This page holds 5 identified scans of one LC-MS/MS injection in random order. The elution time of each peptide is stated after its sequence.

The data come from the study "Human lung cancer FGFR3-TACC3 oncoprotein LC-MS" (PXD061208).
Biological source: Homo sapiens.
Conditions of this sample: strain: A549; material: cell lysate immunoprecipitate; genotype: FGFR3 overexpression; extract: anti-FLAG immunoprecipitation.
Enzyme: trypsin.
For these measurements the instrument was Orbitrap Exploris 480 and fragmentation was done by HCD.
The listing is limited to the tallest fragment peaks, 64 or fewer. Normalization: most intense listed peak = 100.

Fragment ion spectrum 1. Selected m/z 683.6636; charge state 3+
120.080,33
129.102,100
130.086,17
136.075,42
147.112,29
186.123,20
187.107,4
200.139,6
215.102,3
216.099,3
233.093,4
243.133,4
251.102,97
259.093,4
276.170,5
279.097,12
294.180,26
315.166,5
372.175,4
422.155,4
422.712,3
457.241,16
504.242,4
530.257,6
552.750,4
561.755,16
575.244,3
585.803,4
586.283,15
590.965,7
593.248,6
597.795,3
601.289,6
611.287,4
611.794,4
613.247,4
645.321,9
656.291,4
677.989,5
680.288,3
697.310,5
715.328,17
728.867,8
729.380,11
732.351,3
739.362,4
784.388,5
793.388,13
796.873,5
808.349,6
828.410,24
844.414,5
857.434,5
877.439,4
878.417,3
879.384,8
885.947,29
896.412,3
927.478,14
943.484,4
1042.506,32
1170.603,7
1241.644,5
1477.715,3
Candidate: DYGKESQAKDVIEEYFK
Assignment confidence: very high
Peak annotations: 120.080 = Imm-F | 129.102 = y1-H2O | 130.086 = y1-NH3 | 136.075 = Imm-Y | 147.112 = y1 | 186.123 = int. GK | 187.107 = int. DV-CO | 200.139 = int. AK | 215.102 = int. DV | 216.099 = int. SQ | 243.133 = int. IE | 251.102 = a2 | 259.093 = int. EE | 276.170 = y2-H2O | 279.097 = b2 | 294.180 = y2 | 315.166 = int. GKE | 372.175 = int. IEE | 422.155 = int. EEY | 457.241 = y3 | 504.242 = b9 2+ | 552.750 = b10-H2O 2+ | 561.755 = b10 2+ | 575.244 = b5-H2O | 585.803 = y9 2+ | 586.283 = y4 | 590.965 = y15 3+ | 593.248 = b5 | 611.287 = b11 2+ | 611.794 = b11 2+ isotope | 645.321 = y16 3+ | 677.989 = precursor-NH3 3+ | 680.288 = b6 | 697.310 = y5-H2O | 715.328 = y5 | 728.867 = y12 2+ | 732.351 = b13 2+ | 784.388 = y13-H2O 2+ | 793.388 = y13 2+ | 796.873 = b14 2+ | 808.349 = b7 | 828.410 = y6 | 857.434 = y14 2+ | 877.439 = y15-NH3 2+ | 879.384 = b8 | 885.947 = y15 2+ | 927.478 = y7 | 1042.506 = y8 | 1170.603 = y9 | 1241.644 = y10
Retention time: 40.1 min

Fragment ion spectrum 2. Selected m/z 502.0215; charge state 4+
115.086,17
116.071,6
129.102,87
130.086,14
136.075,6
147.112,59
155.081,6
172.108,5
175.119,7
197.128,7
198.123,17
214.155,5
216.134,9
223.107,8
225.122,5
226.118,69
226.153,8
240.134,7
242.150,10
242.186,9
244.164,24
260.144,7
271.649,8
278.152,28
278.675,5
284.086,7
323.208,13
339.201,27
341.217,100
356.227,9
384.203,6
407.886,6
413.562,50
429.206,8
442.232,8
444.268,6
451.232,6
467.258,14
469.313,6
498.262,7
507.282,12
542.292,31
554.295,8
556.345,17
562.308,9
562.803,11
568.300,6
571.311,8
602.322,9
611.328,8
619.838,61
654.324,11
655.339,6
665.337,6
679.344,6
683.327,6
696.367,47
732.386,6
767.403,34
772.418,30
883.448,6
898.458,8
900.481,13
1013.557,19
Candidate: LKGQDPGAPQLQSESKPPK
Assignment confidence: very high
Peak annotations: 129.102 = y1-H2O | 130.086 = y1-NH3 | 147.112 = y1 | 155.081 = int. PG | 198.123 = int. PQ-CO | 214.155 = int. QL-CO | 216.134 = int. SK | 226.118 = int. PQ | 226.153 = y2-H2O | 242.150 = int. QL | 242.186 = b2 | 244.164 = y2 | 271.649 = b5 2+ | 278.675 = y5 2+ | 323.208 = y3-H2O | 339.201 = int. PQL | 341.217 = y3 | 384.203 = b8 2+ | 413.562 = y11 3+ | 429.206 = int. KGQD | 442.232 = y8-NH3 2+ | 451.232 = int. PGAPQ | 467.258 = int. PQLQ | 469.313 = y4 | 507.282 = y9 2+ | 542.292 = b5 | 554.295 = int. PQLQS | 556.345 = y5 | 562.308 = y10-H2O 2+ | 562.803 = y10-NH3 2+ | 571.311 = y10 2+ | 611.328 = y11-NH3 2+ | 619.838 = y11 2+ | 679.344 = b7-NH3 | 696.367 = b7 | 732.386 = y14 2+ | 767.403 = b8 | 772.418 = y7 | 883.448 = y8-NH3 | 900.481 = y8 | 1013.557 = y9
Retention time: 20.3 min

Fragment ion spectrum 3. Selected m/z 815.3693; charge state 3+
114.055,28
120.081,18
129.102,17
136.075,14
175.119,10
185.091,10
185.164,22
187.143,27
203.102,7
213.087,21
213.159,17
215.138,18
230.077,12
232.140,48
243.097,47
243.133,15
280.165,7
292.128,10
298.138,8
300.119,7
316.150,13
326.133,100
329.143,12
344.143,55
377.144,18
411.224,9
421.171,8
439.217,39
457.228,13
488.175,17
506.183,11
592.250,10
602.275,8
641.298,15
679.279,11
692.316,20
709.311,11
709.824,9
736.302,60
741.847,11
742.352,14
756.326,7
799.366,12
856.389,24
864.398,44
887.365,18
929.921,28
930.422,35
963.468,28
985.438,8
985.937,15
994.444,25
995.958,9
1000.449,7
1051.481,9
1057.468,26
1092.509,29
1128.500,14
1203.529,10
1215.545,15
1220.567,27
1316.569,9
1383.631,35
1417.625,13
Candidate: [+42.0106]-AETLEFNDVYQEVKGSMNDGR
Assignment confidence: very high
Peak annotations: 114.055 = b1 | 120.081 = Imm-F | 136.075 = Imm-Y | 175.119 = y1 | 187.143 = int. TL-CO | 215.138 = int. TL | 230.077 = int. ND | 232.140 = y2 | 243.097 = b2 | 243.133 = int. LE | 292.128 = int. YQ | 316.150 = a3 | 326.133 = b3-H2O | 329.143 = int. NDV | 344.143 = b3 | 377.144 = int. FND | 421.171 = int. YQE | 439.217 = b4-H2O | 457.228 = b4 | 592.250 = y5 | 602.275 = y11-NH3 2+ | 679.279 = y6 | 692.316 = y12 2+ | 736.302 = y7 | 741.847 = y13 2+ | 742.352 = y13 2+ isotope | 799.366 = y14 2+ | 856.389 = y15 2+ | 864.398 = y8 | 929.921 = y16 2+ | 930.422 = y16 2+ isotope | 963.468 = y9 | 985.438 = y17-H2O 2+ | 985.937 = y17-NH3 2+ | 994.444 = y17 2+ | 1092.509 = y10 | 1203.529 = y11-NH3 | 1220.567 = y11 | 1383.631 = y12
Retention time: 50.1 min

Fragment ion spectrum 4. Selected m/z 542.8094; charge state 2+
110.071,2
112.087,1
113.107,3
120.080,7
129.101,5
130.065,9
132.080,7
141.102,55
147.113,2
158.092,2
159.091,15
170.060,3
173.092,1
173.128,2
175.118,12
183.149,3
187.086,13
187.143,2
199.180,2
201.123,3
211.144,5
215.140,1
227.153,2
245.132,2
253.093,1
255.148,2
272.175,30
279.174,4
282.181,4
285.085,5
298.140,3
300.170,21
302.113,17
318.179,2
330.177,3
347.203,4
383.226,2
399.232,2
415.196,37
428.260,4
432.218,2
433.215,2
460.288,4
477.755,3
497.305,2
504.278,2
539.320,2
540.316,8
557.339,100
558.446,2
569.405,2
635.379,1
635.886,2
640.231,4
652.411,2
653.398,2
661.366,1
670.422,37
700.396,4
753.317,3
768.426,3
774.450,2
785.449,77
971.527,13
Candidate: LWDIPLATR
Assignment confidence: very high
Peak annotations: 112.087 = Imm-R-NH3 | 158.092 = y1-NH3 | 159.091 = Imm-W | 173.092 = int. AT | 175.118 = y1 | 183.149 = int. IP-CO | 211.144 = int. IP | 272.175 = a2 | 279.174 = y5 2+ | 282.181 = int. PLA | 300.170 = b2 | 302.113 = int. WD | 330.177 = y3-NH3 | 347.203 = y3 | 383.226 = int. PLAT | 415.196 = b3 | 460.288 = y4 | 477.755 = y8-NH3 2+ | 540.316 = y5-NH3 | 557.339 = y5 | 652.411 = y6-H2O | 653.398 = y6-NH3 | 670.422 = y6 | 768.426 = y7-NH3 | 785.449 = y7 | 971.527 = y8
Retention time: 45.1 min

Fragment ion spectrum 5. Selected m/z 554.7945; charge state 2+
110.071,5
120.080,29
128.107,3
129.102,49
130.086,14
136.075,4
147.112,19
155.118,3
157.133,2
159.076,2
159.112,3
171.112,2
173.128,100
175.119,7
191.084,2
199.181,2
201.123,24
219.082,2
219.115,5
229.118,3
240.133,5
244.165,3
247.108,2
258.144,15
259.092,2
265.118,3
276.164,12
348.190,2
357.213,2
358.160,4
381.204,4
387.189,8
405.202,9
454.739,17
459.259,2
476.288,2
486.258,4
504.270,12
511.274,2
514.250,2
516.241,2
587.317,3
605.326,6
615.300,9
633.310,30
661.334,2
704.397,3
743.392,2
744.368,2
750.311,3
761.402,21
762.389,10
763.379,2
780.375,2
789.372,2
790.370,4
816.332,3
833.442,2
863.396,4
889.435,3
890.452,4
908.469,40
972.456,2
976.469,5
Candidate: SIFKEVEEK
Assignment confidence: very high
Peak annotations: 120.080 = Imm-F | 129.102 = y1-H2O | 130.086 = y1-NH3 | 147.112 = y1 | 173.128 = a2 | 201.123 = b2 | 229.118 = int. EV | 258.144 = y2-H2O | 259.092 = int. EE | 348.190 = b3 | 357.213 = int. KEV | 358.160 = int. EVE | 381.204 = y6 2+ | 387.189 = y3-H2O | 405.202 = y3 | 454.739 = y7 2+ | 459.259 = b4-NH3 | 476.288 = b4 | 486.258 = y4-H2O | 504.270 = y4 | 511.274 = y8 2+ | 587.317 = b5-H2O | 605.326 = b5 | 615.300 = y5-H2O | 633.310 = y5 | 704.397 = b6 | 743.392 = y6-H2O | 744.368 = y6-NH3 | 761.402 = y6 | 833.442 = b7 | 890.452 = y7-H2O | 908.469 = y7
Retention time: 25.5 min